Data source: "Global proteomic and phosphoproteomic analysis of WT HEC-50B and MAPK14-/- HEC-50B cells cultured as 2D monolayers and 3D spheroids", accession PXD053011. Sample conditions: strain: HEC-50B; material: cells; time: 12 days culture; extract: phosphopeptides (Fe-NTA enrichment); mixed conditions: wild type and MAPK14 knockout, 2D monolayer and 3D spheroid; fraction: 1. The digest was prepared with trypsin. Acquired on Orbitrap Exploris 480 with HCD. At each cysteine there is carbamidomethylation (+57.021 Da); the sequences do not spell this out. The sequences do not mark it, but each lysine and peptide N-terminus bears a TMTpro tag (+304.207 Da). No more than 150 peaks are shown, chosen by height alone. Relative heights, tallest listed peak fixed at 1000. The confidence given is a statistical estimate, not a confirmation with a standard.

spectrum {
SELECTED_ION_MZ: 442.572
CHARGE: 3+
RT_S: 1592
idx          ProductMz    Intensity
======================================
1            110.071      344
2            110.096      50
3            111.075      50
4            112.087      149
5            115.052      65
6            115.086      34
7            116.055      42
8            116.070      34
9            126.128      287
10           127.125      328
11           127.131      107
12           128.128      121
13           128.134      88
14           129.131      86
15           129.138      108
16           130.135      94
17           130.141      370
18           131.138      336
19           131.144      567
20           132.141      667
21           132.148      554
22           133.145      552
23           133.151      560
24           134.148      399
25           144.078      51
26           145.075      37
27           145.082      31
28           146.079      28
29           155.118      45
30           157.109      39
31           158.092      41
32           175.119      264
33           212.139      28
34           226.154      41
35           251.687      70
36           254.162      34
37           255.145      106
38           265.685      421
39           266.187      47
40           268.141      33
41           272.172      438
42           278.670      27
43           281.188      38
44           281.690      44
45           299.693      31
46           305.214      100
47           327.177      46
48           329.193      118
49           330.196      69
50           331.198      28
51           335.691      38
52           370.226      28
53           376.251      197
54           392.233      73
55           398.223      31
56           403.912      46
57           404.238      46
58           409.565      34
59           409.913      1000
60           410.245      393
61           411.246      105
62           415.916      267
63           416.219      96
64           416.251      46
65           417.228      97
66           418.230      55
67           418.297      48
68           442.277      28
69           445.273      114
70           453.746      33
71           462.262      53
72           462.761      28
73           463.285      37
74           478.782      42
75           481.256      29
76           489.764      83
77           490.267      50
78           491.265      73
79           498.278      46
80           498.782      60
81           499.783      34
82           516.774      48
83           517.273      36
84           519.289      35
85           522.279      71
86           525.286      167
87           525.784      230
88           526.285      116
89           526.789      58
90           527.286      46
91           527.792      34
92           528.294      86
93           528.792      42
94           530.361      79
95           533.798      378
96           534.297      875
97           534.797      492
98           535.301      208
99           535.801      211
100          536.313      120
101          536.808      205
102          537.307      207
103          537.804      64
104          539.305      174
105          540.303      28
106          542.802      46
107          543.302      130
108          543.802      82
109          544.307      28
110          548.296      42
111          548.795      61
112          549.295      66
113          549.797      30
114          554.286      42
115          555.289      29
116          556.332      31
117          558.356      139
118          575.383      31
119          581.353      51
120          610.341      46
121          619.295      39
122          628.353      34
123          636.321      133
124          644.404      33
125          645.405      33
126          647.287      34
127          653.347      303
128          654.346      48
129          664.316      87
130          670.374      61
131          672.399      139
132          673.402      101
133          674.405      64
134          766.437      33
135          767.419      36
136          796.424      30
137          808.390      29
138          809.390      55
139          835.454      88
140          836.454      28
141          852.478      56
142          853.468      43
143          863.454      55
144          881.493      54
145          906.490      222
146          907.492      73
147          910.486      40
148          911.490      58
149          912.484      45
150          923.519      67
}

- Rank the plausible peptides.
  AS[+79.9663]LNQRPR
Match confidence: very strong, 99%
Other contenders: none

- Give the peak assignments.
  112.087: imm. R-NH3, 126.128: reporter, 127.125: reporter, 127.131: reporter, 128.128: reporter, 128.134: reporter, 129.131: reporter, 129.138: reporter, 130.135: reporter, 130.141: reporter, 131.138: reporter, 131.144: reporter, 132.141: reporter, 132.148: reporter, 133.145: reporter, 133.151: reporter, 134.148: reporter, 157.109: y1-H2O, 158.092: y1-NH3, 175.119: y1, 254.162: y2-H2O, 255.145: y2-NH3, 272.172: y2, 278.670: y4^2, 305.214: cleaved tag, 327.177: y5-NH3^2, 335.691: y5^2, 376.251: b1, 392.233: y6^2, 409.913: prec-H3PO4^3, 410.245: prec-H3PO4^3+i, 445.273: b2-H3PO4, 478.782: b6-H3PO4^2, 539.305: y4-NH3, 540.303: y4-NH3+i, 556.332: y4, 558.356: b3-H3PO4, 653.347: y5-NH3, 654.346: y5-NH3+i, 670.374: y5, 672.399: b4-H3PO4, 673.402: b4-H3PO4+i, 674.405: b4-H3PO4+2i, 766.437: y6-NH3, 852.478: y7-H3PO4

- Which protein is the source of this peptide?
  Abl interactor 1 (ABI1, Q8IZP0), residues 230 to 237.

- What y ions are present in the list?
  y1, y2, y4, y5 and y6.